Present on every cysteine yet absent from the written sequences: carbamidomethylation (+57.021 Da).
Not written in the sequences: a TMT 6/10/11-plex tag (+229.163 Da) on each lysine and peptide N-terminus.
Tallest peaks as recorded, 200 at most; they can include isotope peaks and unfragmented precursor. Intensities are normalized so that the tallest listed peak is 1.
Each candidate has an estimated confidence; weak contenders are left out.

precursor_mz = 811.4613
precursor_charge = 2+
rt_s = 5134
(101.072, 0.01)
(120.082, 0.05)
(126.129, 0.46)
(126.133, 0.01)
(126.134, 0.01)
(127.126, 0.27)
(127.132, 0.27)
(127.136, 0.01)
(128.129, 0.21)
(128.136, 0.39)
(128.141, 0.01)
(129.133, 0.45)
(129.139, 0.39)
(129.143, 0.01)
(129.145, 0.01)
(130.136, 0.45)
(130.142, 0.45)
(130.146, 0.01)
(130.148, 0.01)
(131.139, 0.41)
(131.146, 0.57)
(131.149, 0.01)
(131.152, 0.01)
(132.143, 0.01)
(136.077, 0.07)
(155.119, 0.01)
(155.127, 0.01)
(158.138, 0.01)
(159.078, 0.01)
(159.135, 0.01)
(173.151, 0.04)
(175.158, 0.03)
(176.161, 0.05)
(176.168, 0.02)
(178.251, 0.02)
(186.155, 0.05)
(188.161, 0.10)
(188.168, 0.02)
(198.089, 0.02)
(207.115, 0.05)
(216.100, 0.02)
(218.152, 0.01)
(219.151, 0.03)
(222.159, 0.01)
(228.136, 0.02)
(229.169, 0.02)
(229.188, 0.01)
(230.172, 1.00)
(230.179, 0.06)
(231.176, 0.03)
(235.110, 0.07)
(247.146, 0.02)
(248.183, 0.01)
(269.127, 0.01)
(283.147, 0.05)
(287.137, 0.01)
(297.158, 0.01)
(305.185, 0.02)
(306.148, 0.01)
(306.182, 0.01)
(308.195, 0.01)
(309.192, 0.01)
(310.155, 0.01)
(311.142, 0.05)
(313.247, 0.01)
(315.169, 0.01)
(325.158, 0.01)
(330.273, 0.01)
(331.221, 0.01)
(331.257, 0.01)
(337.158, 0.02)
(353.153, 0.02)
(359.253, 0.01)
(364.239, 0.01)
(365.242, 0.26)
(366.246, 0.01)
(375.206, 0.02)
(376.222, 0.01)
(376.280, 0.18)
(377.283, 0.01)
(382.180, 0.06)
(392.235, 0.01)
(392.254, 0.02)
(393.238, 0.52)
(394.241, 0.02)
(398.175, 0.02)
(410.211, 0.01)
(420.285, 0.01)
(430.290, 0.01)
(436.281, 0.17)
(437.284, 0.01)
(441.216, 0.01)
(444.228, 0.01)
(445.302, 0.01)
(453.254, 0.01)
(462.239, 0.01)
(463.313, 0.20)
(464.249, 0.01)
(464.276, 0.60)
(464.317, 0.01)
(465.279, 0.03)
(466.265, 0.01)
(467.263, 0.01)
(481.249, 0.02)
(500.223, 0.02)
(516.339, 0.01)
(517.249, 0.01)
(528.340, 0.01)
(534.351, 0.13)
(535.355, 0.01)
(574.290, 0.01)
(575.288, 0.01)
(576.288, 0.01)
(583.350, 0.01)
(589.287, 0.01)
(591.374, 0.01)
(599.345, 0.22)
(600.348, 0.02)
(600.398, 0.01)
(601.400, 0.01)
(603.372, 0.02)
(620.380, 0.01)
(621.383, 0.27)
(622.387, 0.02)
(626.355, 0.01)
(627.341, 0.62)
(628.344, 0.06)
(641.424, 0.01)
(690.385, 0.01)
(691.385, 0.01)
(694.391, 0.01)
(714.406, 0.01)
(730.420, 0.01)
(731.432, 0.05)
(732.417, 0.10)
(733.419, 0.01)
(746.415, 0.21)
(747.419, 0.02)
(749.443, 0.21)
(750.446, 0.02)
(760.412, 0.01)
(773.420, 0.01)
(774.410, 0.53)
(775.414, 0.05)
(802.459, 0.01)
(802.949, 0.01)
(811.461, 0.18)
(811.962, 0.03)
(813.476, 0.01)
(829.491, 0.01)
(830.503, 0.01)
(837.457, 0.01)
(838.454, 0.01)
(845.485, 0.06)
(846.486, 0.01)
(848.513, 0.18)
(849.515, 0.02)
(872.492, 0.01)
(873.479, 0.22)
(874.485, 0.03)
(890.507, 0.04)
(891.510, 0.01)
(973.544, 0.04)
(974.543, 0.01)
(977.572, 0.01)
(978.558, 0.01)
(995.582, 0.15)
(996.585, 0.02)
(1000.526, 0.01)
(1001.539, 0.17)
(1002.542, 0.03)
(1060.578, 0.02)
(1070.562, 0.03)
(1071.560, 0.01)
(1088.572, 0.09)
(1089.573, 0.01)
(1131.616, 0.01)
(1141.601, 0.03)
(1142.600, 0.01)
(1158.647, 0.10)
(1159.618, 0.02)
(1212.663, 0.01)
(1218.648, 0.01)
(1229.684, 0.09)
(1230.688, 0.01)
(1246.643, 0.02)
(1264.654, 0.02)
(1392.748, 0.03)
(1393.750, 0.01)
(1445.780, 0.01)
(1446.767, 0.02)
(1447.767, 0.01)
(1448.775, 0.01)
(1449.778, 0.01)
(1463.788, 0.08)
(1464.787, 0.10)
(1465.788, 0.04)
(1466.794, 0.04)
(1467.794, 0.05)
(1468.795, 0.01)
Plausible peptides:
1. YAYFVQSASK: almost certain, 99%
PTMs: only the fixed ones
Formula: C71[13C]8H118N14[15N]2O20
Share of listed intensity explained: 89%
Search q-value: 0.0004
Protein match: Dihydroxy-acid dehydratase (ilvD, B8FU95)
Organism: Desulfitobacterium hafniense
Order not fixed by the main ion series: none
Identified fragments: [(376.28, "y1"), (463.31, "y2"), (534.35, "y3"), (621.38, "y4"), (749.44, "y5"), (848.51, "y6"), (995.58, "y7"), (1158.65, "y8"), (1229.68, "y9"), (393.24, "b1"), (464.28, "b2"), (627.34, "b3"), (774.41, "b4"), (873.48, "b5"), (1001.54, "b6"), (1088.57, "b7"), (1159.62, "b8"), (1246.64, "b9"), (359.25, "y1-NH3"), (445.30, "y2-H2O"), (516.34, "y3-H2O"), (603.37, "y4-H2O"), (731.43, "y5-H2O"), (732.42, "y5-NH3"), (830.50, "y6-H2O"), (977.57, "y7-H2O"), (978.56, "y7-NH3"), (1212.66, "y9-NH3"), (1070.56, "b7-H2O"), (1141.60, "b8-H2O"), (365.24, "a1"), (436.28, "a2"), (599.35, "a3"), (746.42, "a4"), (845.49, "a5"), (973.54, "a6"), (1060.58, "a7"), (1131.62, "a8"), (1218.65, "a9"), (802.46, "precursor-H2O^2+"), (802.95, "precursor-NH3^2+"), (811.46, "precursor^2+"), (159.08, "internal-SA"), (198.09, "internal-QS-H2O"), (207.12, "internal-AY-CO"), (216.10, "internal-QS"), (219.15, "internal-FV-CO"), (228.14, "internal-VQ"), (235.11, "internal-AY"), (247.15, "internal-FV"), (269.13, "internal-QSA-H2O"), (283.15, "internal-YF-CO"), (287.14, "internal-QSA"), (297.16, "internal-VQS-H2O"), (311.14, "internal-YF"), (315.17, "internal-VQS"), (375.21, "internal-FVQ"), (382.18, "internal-AYF"), (410.21, "internal-YFV"), (462.24, "internal-FVQS"), (481.25, "internal-AYFV"), (101.07, "imm. Q"), (120.08, "imm. F"), (136.08, "imm. Y"), (230.17, "cleaved tag"), (126.13, "reporter ion"), (126.13, "reporter ion"), (126.13, "reporter ion"), (127.13, "reporter ion"), (127.13, "reporter ion"), (127.14, "reporter ion"), (128.13, "reporter ion"), (128.14, "reporter ion"), (128.14, "reporter ion"), (129.13, "reporter ion"), (129.14, "reporter ion"), (129.14, "reporter ion"), (129.15, "reporter ion"), (130.14, "reporter ion"), (130.14, "reporter ion"), (130.15, "reporter ion"), (130.15, "reporter ion"), (131.14, "reporter ion"), (131.15, "reporter ion"), (131.15, "reporter ion"), (131.15, "reporter ion"), (231.18, "cleaved tag isotope"), (366.25, "a1 isotope"), (377.28, "y1 isotope"), (394.24, "b1 isotope"), (437.28, "a2 isotope"), (464.32, "y2 isotope"), (465.28, "b2 isotope"), (535.36, "y3 isotope"), (600.35, "a3 isotope"), (622.39, "y4 isotope"), (628.34, "b3 isotope"), (733.42, "y5-NH3 isotope"), (747.42, "a4 isotope"), (750.45, "y5 isotope"), (775.41, "b4 isotope"), (811.96, "precursor^2+ isotope"), (846.49, "a5 isotope"), (849.52, "y6 isotope"), (874.49, "b5 isotope"), (974.54, "a6 isotope"), (996.59, "y7 isotope"), (1002.54, "b6 isotope"), (1071.56, "b7-H2O isotope"), (1089.57, "b7 isotope"), (1142.60, "b8-H2O isotope"), (1230.69, "y9 isotope")]

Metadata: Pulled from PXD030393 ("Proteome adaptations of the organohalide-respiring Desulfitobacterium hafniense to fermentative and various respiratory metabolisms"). The analysed material came from Desulfitobacterium hafniense DCB-2. Sample conditions: strain: DCB-2; material: cells; extract: OFF-Gel peptide fraction; fraction: 12. Digest: trypsin. The fragmentation method was HCD, and the measurements were made on Orbitrap Fusion Lumos.